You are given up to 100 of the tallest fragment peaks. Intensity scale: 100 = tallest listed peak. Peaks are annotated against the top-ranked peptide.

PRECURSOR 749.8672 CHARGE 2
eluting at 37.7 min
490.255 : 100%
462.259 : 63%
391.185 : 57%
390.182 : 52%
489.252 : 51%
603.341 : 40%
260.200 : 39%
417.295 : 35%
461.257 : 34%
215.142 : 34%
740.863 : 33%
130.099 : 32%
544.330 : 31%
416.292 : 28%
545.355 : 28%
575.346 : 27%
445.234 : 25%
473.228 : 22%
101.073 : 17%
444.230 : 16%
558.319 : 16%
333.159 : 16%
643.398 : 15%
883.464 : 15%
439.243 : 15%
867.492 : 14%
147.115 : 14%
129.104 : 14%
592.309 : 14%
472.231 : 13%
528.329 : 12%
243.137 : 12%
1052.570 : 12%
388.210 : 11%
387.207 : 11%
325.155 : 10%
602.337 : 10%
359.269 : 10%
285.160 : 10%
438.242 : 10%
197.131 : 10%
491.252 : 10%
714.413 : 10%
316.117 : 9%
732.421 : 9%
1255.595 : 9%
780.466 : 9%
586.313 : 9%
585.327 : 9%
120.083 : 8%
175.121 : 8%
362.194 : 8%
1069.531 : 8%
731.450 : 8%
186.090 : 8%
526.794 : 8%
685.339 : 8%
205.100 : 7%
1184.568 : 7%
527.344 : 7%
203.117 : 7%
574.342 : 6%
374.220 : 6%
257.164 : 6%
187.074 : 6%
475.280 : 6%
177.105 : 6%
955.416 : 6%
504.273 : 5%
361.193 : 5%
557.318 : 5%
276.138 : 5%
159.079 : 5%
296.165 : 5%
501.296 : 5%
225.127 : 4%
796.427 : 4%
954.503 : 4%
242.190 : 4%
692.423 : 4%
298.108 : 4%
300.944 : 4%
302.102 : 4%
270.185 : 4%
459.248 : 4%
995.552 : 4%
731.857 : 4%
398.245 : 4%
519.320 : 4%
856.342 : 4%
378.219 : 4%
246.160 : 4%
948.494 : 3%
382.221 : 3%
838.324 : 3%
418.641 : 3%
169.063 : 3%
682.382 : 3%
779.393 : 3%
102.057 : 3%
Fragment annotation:
175.121	y(1)
246.160	y(2)
374.220	y(3)
544.330	y(5)
643.398	y(6)
780.466	y(7)
867.492	y(8)
995.552	y(9)
1052.570	y(10)
526.794	y(10)²⁺
592.309	y(11)²⁺
685.339	y(13)²⁺
187.074	b(2)
316.117	b(3)
856.342	b(8)
955.416	b(9)
382.221	y(7)-NH3²⁺
169.063	b(2)-H2O
298.108	b(3)-H2O
838.324	b(8)-H2O
102.057	a(1)
159.079	a(2)
740.863	p-H2O²⁺
101.073	Q immonium
Matches:
1. EGEMGQSHVGLQAR | 0.90
Precursor error: +13.6 ppm
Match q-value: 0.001
Measured neutral mass: 1497.720 Da
Residues the ladder does not order: G10-L11

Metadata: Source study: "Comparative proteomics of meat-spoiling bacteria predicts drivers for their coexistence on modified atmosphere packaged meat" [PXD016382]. Experimental condition: material: bacterial cells; medium: meat simulation medium; time: exponential growth phase. Proteins were proteolysed with trypsin. The peptide ions were fragmented by HCD; the mass spectrometer was Q Exactive HF-X.